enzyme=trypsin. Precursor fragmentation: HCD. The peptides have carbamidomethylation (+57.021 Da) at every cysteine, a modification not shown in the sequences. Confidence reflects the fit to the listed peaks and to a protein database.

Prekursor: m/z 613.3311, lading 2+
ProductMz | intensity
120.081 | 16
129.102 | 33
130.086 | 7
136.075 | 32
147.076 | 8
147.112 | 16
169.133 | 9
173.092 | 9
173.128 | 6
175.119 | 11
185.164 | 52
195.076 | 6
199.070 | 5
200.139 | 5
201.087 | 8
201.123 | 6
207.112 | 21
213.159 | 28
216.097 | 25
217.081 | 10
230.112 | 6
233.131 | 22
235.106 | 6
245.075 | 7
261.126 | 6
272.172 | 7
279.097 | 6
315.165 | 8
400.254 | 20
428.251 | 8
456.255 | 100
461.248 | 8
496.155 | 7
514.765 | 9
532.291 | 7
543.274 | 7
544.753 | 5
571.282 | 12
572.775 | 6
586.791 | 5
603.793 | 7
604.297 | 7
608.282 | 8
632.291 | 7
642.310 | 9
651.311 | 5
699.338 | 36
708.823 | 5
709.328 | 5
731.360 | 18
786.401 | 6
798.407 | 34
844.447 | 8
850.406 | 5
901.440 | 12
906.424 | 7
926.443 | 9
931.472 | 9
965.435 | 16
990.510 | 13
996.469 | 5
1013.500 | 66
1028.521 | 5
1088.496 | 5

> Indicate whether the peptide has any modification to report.
None.

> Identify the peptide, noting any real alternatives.
VLSQVQDPSPR 99%

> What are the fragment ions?
173.128 int LS-CO | 175.119 y1 | 185.164 a2 | 201.123 int LS | 213.159 b2 | 216.097 int SQ | 272.172 y2 | 315.165 int SQV | 400.254 a4 | 428.251 b4 | 456.255 y4 | 571.282 y5 | 699.338 y6 | 798.407 y7 | 996.469 y9-NH3 | 1013.500 y9